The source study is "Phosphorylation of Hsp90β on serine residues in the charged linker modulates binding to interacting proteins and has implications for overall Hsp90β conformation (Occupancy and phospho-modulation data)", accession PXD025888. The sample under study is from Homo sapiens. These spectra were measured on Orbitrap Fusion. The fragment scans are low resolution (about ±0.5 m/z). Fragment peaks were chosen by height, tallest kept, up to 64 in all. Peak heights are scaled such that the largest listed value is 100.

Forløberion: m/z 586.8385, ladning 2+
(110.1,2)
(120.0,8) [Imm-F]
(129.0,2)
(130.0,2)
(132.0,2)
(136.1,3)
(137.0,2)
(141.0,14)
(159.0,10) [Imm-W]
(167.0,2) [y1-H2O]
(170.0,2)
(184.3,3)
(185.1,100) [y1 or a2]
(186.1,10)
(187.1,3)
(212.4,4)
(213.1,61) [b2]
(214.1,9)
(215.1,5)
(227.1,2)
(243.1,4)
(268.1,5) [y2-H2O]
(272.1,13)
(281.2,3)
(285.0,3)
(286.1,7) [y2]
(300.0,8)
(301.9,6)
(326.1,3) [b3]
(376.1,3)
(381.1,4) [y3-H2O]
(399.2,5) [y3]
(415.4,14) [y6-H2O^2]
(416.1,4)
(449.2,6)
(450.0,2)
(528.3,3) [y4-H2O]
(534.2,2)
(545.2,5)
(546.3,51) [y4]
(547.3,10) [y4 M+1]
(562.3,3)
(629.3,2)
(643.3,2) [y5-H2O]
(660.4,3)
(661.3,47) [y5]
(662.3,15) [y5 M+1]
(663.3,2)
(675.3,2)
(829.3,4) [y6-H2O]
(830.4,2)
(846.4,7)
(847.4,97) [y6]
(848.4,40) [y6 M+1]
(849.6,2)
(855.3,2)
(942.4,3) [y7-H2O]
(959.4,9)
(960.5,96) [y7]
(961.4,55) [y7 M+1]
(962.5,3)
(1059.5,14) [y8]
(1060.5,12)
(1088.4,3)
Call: IVIWDFLTR[+10.0083]
Estimated probability: 99%
Other contenders: none found
Molecular formula: C51[13C]6H87N9[15N]4O13; Monoisotopic mass: 1171.6629 Da; Mass error: -0.4 ppm; Share of listed intensity explained: 79%; Backbone bonds with an ion: 7 of 8; Protein match: Retinoblastoma-binding protein 5 (RBBP5, Q15291); Position in protein: 48-56; Protein's organism: Homo sapiens